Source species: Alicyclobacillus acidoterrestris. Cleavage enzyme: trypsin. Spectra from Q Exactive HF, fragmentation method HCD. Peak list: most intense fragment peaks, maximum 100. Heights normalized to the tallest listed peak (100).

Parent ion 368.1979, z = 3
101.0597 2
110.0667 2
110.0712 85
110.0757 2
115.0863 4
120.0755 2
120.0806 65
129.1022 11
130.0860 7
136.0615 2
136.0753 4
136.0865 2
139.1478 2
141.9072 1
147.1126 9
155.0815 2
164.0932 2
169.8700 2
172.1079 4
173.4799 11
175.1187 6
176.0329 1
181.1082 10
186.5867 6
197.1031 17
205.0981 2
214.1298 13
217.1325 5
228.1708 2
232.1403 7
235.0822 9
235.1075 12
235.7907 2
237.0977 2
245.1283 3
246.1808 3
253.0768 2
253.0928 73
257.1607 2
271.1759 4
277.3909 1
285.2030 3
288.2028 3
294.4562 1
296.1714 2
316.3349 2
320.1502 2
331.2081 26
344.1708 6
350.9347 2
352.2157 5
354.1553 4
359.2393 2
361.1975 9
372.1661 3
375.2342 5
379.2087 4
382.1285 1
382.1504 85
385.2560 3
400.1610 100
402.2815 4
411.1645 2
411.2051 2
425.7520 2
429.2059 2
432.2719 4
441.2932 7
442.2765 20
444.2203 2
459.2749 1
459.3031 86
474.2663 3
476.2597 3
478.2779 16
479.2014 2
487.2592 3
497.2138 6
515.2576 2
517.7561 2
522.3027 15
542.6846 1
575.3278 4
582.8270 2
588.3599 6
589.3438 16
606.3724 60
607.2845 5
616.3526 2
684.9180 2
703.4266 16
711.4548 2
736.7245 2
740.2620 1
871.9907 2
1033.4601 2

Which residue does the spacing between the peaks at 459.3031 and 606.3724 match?
The step is 147.0693; phenylalanine (F) has residue mass 147.0684 and matches it.

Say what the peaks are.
[(147.1126, "y1 +K"), (246.1808, "y2 +V"), (402.2815, "y3 +R"), (459.3031, "y4 +G"), (606.3724, "y5 +F"), (703.4266, "y6 +P"), (352.2157, "y6²⁺"), (425.7520, "y7²⁺ +F"), (253.0928, "b2 +HD"), (400.1610, "b3 +F"), (497.2138, "b4 +P"), (429.2059, "b7²⁺ +FGR"), (129.1022, "y1-H2O"), (130.0860, "y1-NH3"), (228.1708, "y2-H2O"), (385.2560, "y3-NH3"), (441.2932, "y4-H2O"), (442.2765, "y4-NH3"), (589.3438, "y5-NH3"), (235.0822, "b2-H2O"), (382.1504, "b3-H2O"), (479.2014, "b4-H2O"), (372.1661, "a3"), (205.0981, "internal-FG"), (214.1298, "internal-GR"), (217.1325, "internal-FP-CO"), (245.1283, "internal-FP"), (361.1975, "internal-FGR"), (110.0712, "imm. H"), (120.0806, "imm. F")]

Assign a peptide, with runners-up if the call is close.
1) HDFPFGRVK - 99%

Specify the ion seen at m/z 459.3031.
m/z 459.3031 is identified as y4, representing the last 4 residues (GRVK), charge 1+.